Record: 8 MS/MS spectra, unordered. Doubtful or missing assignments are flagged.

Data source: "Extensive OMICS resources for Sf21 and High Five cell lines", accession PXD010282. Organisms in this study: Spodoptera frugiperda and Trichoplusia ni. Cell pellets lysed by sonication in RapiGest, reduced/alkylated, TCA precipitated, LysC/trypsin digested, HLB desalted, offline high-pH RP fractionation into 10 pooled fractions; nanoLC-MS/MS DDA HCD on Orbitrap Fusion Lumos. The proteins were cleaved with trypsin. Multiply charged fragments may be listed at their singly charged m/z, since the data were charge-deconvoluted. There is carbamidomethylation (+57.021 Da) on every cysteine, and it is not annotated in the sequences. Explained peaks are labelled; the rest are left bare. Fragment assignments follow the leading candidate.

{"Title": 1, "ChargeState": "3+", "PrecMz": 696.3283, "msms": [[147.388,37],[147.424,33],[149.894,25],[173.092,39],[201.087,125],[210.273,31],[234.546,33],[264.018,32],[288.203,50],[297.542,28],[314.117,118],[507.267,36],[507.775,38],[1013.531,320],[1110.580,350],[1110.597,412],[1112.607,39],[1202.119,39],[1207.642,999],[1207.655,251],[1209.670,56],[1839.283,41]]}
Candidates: no reliable match

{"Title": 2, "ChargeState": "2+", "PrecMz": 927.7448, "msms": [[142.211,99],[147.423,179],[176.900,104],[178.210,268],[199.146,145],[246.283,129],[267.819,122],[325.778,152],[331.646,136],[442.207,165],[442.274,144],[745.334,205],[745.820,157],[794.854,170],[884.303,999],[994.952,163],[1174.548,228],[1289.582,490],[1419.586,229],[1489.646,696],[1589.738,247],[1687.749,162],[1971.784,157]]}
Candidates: no peptide assigned

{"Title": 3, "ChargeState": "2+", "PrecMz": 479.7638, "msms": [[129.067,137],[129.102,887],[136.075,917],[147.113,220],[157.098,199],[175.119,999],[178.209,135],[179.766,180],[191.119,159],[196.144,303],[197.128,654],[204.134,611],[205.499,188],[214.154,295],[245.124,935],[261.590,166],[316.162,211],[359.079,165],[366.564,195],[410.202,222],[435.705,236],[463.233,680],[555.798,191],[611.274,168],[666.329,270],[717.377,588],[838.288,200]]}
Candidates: no confident match

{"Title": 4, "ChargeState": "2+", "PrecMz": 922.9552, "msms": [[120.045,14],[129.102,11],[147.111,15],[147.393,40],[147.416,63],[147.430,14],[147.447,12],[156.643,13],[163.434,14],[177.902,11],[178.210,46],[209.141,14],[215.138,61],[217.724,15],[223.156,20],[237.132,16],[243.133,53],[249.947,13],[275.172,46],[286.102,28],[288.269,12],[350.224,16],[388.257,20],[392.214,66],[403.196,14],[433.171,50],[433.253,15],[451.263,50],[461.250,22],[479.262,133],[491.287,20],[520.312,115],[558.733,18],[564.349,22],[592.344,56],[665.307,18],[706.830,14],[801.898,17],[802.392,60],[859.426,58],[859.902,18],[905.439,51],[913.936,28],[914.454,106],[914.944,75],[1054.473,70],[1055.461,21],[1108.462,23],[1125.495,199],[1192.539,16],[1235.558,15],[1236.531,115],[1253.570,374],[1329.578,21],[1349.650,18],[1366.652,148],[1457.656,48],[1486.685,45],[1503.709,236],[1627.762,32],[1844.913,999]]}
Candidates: none found

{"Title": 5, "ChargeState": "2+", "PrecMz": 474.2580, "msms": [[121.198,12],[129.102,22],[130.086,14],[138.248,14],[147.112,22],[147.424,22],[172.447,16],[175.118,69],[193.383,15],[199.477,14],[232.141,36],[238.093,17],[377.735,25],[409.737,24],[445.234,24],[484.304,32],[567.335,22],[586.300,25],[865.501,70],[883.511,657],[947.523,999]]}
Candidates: not identified

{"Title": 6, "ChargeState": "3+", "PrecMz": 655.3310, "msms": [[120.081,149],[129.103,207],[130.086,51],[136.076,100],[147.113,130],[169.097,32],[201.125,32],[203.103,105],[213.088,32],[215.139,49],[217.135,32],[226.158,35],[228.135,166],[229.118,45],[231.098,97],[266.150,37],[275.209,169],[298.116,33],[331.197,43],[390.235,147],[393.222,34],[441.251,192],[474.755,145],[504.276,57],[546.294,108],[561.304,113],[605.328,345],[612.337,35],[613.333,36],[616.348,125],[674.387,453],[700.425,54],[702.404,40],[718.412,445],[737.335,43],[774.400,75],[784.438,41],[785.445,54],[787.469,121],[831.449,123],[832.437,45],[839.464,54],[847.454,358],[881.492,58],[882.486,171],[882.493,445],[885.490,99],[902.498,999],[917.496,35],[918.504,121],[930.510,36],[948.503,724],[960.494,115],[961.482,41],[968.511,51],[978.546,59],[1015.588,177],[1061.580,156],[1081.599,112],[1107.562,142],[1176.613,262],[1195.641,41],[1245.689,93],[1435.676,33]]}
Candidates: not identified

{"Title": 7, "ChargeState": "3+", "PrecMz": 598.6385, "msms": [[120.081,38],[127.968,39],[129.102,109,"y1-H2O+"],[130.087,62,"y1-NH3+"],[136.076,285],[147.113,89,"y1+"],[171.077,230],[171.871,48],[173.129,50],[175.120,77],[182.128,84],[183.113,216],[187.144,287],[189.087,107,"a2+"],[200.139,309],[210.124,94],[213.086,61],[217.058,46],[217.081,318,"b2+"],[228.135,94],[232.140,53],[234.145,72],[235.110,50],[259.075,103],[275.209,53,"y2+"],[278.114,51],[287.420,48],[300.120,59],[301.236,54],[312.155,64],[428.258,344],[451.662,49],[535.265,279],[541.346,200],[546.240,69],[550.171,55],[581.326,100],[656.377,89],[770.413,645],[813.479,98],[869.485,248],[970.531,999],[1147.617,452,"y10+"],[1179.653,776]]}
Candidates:
- TDSETIDSETDIIVKK (likely)

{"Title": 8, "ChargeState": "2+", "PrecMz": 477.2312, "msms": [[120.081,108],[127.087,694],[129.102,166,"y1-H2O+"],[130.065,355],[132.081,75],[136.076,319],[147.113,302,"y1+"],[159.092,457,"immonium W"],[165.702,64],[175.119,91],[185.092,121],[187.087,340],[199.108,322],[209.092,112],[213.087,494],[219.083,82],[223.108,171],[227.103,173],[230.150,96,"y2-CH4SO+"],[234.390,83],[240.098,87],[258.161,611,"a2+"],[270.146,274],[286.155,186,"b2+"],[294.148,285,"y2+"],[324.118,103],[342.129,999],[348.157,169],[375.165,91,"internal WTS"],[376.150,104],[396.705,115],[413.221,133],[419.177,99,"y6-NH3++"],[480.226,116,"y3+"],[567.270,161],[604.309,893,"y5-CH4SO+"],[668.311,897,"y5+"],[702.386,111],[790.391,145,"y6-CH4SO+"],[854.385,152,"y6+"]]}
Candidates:
- VWTSWM[Oxidation]K (probable)